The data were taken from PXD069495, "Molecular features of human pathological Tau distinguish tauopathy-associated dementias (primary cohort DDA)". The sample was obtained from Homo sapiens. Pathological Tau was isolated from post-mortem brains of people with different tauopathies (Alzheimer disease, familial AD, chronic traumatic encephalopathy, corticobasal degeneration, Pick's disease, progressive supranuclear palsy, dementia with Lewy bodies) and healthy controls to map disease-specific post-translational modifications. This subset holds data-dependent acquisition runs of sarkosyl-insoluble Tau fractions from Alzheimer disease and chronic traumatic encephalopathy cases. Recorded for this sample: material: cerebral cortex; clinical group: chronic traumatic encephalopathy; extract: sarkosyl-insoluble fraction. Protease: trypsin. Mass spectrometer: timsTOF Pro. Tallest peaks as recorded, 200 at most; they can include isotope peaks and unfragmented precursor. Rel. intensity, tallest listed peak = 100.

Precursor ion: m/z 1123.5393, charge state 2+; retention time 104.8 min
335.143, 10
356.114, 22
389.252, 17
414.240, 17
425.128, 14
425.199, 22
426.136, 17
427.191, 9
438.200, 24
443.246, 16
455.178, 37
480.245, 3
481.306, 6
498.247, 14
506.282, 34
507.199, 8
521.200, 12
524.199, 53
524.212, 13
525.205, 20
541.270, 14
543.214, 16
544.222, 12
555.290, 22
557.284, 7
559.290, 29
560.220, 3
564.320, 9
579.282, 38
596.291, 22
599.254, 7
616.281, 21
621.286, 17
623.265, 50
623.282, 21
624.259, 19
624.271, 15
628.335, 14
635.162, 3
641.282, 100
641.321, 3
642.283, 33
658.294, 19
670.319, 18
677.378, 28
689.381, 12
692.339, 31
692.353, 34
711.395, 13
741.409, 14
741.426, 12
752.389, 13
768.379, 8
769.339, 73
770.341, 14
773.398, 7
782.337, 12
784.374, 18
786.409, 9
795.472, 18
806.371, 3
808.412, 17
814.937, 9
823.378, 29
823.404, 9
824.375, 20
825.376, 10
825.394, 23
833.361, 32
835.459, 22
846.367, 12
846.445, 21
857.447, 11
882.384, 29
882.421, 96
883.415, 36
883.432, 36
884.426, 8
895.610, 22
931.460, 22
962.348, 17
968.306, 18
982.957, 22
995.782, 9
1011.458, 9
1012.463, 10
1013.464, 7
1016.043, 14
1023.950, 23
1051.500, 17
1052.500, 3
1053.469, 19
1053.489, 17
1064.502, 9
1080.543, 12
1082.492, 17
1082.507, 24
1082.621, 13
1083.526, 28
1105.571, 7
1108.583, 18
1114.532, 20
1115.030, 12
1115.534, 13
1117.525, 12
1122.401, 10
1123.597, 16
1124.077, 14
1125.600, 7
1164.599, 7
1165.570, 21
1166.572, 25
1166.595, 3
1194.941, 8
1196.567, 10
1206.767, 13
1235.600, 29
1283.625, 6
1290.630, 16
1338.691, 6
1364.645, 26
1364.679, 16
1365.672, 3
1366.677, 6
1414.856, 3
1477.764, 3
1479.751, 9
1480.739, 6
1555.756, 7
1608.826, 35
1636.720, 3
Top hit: [Gln->pyro-Glu]-QEDVSVQLEALDIMADMLSR (99%)
Monoisotopic mass: 2245.0606 Da
Intensity explained: 38%
Bonds covered: 11 of 19
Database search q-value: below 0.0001
From protein: Cullin-associated NEDD8-dissociated protein 1 (CAND1, Q86VP6)
Protein's organism: Homo sapiens
Order not shown by the fragments: Q1-D3, S5-V6, D12-I13, A15-D16, M17-R20
Fragment ions:
- b3, 356.114
- b4, 455.178
- y4, 506.282
- b5-H2O, 524.199
- b5-H2O M+1, 525.205
- b6-H2O, 623.265
- b6-NH3, 624.259
- b6-H2O M+1, 624.271
- b6, 641.282
- b6 M+1, 642.283
- y6, 692.339
- b7, 769.339
- b7 M+1, 770.341
- y7, 823.378
- y7 M+1, 824.375
- y7 M+2, 825.376
- b8, 882.421
- b8 M+1, 883.432
- b9, 1011.458
- b9 M+1, 1012.463
- b9 M+2, 1013.464
- y9, 1051.500
- y9 M+1, 1052.500
- b10-H2O, 1064.502
- b10, 1082.507
- prec-H2O²⁺, 1114.532
- prec-H2O²⁺ M+1, 1115.030
- prec-H2O²⁺ M+2, 1115.534
- y10, 1164.599
- y11, 1235.600
- y12, 1364.645
- y13, 1477.764